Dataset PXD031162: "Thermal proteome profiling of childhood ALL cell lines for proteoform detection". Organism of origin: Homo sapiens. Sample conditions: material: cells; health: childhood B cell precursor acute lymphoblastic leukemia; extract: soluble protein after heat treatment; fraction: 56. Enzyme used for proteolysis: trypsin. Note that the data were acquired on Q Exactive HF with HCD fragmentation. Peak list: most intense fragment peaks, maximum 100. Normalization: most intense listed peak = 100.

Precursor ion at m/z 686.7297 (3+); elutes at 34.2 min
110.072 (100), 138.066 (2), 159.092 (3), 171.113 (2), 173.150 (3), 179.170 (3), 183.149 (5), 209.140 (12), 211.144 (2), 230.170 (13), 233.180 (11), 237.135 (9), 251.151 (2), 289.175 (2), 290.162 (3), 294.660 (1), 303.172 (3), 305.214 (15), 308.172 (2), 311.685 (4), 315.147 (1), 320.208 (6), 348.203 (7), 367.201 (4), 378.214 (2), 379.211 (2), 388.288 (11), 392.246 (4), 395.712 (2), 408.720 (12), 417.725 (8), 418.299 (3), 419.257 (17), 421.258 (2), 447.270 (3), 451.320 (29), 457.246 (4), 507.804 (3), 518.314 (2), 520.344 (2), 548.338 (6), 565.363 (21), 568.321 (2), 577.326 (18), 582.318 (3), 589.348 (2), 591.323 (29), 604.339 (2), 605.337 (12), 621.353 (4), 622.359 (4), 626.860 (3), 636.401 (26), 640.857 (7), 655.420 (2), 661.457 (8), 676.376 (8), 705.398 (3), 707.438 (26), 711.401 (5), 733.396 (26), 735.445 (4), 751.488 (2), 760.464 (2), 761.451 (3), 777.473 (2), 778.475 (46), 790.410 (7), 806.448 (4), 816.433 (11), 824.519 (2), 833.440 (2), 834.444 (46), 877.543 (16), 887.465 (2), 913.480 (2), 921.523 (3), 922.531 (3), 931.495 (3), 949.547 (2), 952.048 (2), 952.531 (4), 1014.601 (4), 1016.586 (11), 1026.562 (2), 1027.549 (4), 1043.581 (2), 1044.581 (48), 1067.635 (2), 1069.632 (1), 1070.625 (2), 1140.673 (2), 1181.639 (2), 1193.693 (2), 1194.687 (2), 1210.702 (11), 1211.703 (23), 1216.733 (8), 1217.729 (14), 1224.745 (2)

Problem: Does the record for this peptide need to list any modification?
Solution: Affirmative: a TMTpro tag on the N-terminus and a TMTpro tag on K13.

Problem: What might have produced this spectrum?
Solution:
- [+304.2071]-NWQTPLHVAAANK[+304.2071] 0.99

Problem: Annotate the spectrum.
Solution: H immonium = 110.072, b6 = 1044.581, b4 = 834.444, y5 = 778.475, y1 = 451.320, b7 2+ = 591.323, y4 = 707.438, b3 = 733.396, y3 = 636.401, y2 = 565.363, b1 = 419.257, y6 = 877.543, whole tag = 305.214, b2 = 605.337, int(HV-CO) = 209.140, b4-H2O = 816.433, a6 = 1016.586, int(HV) = 237.135, b9 2+ = 676.376, b8 2+ = 640.857, int(PLH) = 348.203, y2-NH3 = 548.338, int(PL-CO) = 183.149, y7 = 1014.601, a4 = 806.448, b6-NH3 = 1027.549, b7-H2O 2+ = 582.318, W immonium = 159.092, y5-NH3 = 761.451, y7 2+ = 507.804, int(PLHV) = 447.270, a3 = 705.398, b5 = 931.495, y9 = 1224.745, int(PL) = 211.144, b7 = 1181.639, int(HVA) = 308.172, int(VA) = 171.113, b5-H2O = 913.480, int(LHVA) = 421.258, int(HVAA) = 379.211, b6-H2O = 1026.562, int(LH) = 251.151, int(PLHVAA) = 589.348, int(WQ) = 315.147

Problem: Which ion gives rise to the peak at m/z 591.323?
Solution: The signal at m/z 591.323 is annotated b7 2+: the first 7 residues (NWQTPLH), charge 2+.

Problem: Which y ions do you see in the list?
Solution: y1, y2, y3, y4, y5, y6, y7 and y9.

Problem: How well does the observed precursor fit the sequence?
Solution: Calculated m/z 686.7295 implies an error of +0.3 ppm.